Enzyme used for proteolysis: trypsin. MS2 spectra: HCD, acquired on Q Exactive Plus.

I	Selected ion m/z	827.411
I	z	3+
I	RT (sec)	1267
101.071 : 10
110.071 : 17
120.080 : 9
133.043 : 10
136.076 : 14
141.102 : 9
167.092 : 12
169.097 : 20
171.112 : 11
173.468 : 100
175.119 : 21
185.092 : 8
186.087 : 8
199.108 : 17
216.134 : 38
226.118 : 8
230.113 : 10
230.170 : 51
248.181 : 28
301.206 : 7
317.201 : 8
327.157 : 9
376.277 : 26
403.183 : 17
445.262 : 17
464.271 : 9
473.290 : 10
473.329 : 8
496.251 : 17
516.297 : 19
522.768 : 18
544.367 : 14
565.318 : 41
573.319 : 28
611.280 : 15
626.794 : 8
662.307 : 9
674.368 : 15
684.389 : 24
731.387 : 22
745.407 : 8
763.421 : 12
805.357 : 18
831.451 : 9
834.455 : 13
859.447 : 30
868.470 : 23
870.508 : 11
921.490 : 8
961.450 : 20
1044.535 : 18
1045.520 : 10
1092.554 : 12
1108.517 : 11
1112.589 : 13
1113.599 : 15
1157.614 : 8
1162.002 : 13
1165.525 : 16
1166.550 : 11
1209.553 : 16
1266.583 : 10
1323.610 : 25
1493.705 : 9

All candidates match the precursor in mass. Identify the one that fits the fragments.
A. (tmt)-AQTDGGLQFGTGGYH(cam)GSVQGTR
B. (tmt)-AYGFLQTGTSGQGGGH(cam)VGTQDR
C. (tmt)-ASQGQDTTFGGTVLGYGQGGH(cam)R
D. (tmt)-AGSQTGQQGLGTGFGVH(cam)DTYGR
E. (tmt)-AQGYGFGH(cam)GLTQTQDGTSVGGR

Choose D, (tmt)-AGSQTGQQGLGTGFGVH(cam)DTYGR. How many b and y ions does each candidate match? 2 for A, 3 for B, 4 for C, 20 for D and 2 for E.

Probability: 0.90
Peak identities:
230.170 → tag ion
859.447 → b7
573.319 → b4
1323.610 → y12
731.387 → b6
175.119 → y1
961.450 → y8
805.357 → y6
1044.535 → b9
403.183 → y6 2+
496.251 → y4
110.071 → immonium H
445.262 → b3
1165.525 → y10
674.368 → b5
611.280 → y5
136.076 → immonium Y
1108.517 → y9
101.071 → immonium Q
1266.583 → y11
120.080 → immonium F
831.451 → a7
662.307 → y12 2+
1493.705 → y14
1157.614 → b10
301.206 → b1